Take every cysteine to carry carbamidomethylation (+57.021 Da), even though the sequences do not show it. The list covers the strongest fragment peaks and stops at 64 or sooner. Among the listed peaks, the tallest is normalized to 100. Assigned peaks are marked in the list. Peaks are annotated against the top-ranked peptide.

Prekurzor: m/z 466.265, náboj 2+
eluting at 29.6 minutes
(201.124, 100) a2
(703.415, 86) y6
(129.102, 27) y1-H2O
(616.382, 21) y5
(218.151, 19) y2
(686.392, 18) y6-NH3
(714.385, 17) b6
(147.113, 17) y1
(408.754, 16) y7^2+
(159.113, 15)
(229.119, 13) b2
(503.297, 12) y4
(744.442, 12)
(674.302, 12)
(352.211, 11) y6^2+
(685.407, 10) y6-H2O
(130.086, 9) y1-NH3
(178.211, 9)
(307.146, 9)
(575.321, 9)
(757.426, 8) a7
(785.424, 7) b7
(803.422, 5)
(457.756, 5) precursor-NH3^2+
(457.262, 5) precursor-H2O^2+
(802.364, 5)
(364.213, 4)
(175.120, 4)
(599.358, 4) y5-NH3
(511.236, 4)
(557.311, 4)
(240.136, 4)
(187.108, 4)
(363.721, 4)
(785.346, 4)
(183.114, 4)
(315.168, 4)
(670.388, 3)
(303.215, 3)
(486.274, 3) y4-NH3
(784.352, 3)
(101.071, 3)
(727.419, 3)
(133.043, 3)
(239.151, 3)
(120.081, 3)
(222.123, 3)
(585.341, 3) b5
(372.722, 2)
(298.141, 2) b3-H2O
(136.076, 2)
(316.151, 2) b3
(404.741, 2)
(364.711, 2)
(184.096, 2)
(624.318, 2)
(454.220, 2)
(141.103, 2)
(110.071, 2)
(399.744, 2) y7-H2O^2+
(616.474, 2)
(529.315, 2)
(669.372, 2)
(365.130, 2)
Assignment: DLSLREAK
Chance of being right: 0.99
Modifications: none; Molecular formula: C39H70N12O14; Share of listed intensity explained: 72%; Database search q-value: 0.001; Order taken from the database: none
Likely co-fragmented peptide: KQYGFCK [z=2] - y2 307.146, y4 511.236, b5 624.318, y5 674.302, b6 784.352, y6 802.364

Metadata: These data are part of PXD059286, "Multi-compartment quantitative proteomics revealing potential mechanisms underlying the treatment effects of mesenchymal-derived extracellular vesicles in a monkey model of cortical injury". Species of origin: Macaca mulatta. Proteins were proteolysed with trypsin. Peptides were fragmented with HCD and the spectra were recorded on Orbitrap Fusion Lumos.